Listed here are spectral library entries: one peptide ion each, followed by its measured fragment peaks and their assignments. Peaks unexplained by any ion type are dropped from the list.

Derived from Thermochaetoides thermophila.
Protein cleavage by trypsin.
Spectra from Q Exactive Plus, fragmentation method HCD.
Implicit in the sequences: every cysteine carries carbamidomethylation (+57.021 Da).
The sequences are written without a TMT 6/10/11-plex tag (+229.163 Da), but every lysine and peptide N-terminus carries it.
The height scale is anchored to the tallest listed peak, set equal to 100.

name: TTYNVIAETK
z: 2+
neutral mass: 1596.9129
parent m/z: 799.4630
  (230.170,100) <intact tag>
  (303.222,14) <a1>
  (331.217,41) <b1>
  (376.275,47) <y1>
  (432.264,31) <b2>
  (477.322,58) <y2>
  (567.333,14) <a3>
  (595.328,28) <b3>
  (606.365,40) <y3>
  (677.403,77) <y4>
  (709.371,74) <b4>
  (780.446,27) <a5>
  (790.488,72) <y5>
  (790.954,58) <parent-17^2+>
  (808.439,81) <b5>
  (889.555,21) <y6>
  (921.525,53) <b6>
  (992.560,25) <b7>
  (1003.602,27) <y7>
  (1121.598,34) <b8>
  (1166.661,19) <y8>
  (1222.654,9) <b9>
  (1267.708,19) <y9>
//
Confidence: 0.99

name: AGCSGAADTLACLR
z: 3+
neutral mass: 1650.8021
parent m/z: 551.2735
  (175.119,17) <y1>
  (217.082,7) <int DT>
  (230.170,9) <intact tag>
  (288.202,5) <y2>
  (358.228,6) <b2>
  (431.206,6) <y3-17>
  (448.233,22) <y3>
  (518.259,16) <b3>
  (519.270,86) <y4>
  (605.290,13) <b4>
  (632.354,42) <y5>
  (662.312,100) <b5>
  (705.354,30) <a6>
  (733.349,54) <b6>
  (733.405,30) <y6>
  (804.387,17) <b7>
  (830.419,12) <y7-18>
  (848.429,49) <y7>
  (901.457,12) <y8-18>
  (919.413,9) <b8>
  (919.467,16) <y8>
  (1002.452,10) <b9-18>
  (1020.462,8) <b9>
//
Confidence: 0.99

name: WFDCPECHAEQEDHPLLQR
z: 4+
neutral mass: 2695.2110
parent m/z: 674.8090
  (110.071,48) <imm. H>
  (133.043,14) <imm. C(cam)>
  (175.119,10) <y1>
  (227.102,5) <int PE>
  (230.170,9) <intact tag>
  (313.702,20) <y5^2+>
  (416.261,17) <y3>
  (529.345,17) <y4>
  (563.317,9) <b2>
  (620.287,6) <y15^3+>
  (626.397,100) <y5>
  (632.816,5) <y10^2+>
  (668.339,12) <y11^2+>
  (670.555,6) <parent-17^4+>
  (670.807,5) <parent-17^4+ iso1>
  (678.343,56) <b3>
  (681.283,9) <b8^2+>
  (690.945,5) <b14^3+>
  (716.801,7) <b9^2+>
  (736.865,14) <y12^2+>
  (763.456,15) <y6>
  (781.323,11) <b10^2+>
  (810.379,6) <a4>
  (816.880,9) <y13^2+>
  (838.374,35) <b4>
  (845.349,7) <b11^2+>
  (878.484,5) <y7>
  (909.872,8) <b12^2+>
  (929.925,6) <y15^2+>
  (958.878,6) <b13-17^2+>
  (967.386,35) <b13^2+>
  (1064.469,15) <b6>
  (1224.502,9) <b7>
//
Confidence: 0.99